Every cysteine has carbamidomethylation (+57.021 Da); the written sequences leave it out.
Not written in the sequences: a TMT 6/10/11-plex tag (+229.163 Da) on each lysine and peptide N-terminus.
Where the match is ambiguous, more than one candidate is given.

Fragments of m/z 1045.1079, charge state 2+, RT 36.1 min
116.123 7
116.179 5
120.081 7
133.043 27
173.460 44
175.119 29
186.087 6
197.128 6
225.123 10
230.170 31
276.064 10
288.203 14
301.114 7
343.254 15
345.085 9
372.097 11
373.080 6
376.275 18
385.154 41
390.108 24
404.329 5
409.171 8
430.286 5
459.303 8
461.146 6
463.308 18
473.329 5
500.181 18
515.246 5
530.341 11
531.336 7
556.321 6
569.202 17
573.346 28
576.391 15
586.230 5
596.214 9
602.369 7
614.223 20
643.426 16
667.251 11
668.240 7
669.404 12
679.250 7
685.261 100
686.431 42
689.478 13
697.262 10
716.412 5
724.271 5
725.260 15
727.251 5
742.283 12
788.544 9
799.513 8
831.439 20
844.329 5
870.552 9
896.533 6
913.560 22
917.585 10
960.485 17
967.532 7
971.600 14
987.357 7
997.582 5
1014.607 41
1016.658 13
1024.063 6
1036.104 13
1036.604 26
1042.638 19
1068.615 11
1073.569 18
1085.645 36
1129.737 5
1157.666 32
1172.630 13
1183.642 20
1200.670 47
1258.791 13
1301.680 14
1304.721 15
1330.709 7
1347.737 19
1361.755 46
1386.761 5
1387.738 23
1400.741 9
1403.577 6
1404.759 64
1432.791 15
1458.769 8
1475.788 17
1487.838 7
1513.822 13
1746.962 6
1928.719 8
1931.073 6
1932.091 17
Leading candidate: LSTANDEIVEVLLSK (99%)
Modified residues: only the fixed ones; Elemental formula: C87[13C]8H163N19[15N]2O30; Precursor error: -3.4 ppm; Backbone bonds with an ion: 14 of 14; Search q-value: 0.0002; Source protein: Regulator of MON1-CCZ1 complex (RMC1, Q96DM3); Protein's organism: Homo sapiens; Observed mass: 2088.201 Da
Annotation:
* 230.170 = intact tag
* 301.114 = int. AND
* 343.254 = b1
* 376.275 = y1
* 430.286 = b2
* 463.308 = y2
* 531.336 = b3
* 576.391 = y3
* 602.369 = b4
* 689.478 = y4
* 716.412 = b5
* 788.544 = y5
* 831.439 = b6
* 917.585 = y6
* 960.485 = b7
* 1016.658 = y7
* 1036.104 = p-H2O++
* 1036.604 = p-NH3++
* 1073.569 = b8
* 1129.737 = y8
* 1172.630 = b9
* 1258.791 = y9
* 1301.680 = b10
* 1400.741 = b11
* 1487.838 = y11
* 1513.822 = b12
* 1746.962 = y14

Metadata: Sample species: Homo sapiens. Experimental condition: material: sperm from semen; clinical group: normal. Digested with trypsin. Note that the data were acquired on Orbitrap Fusion with HCD fragmentation.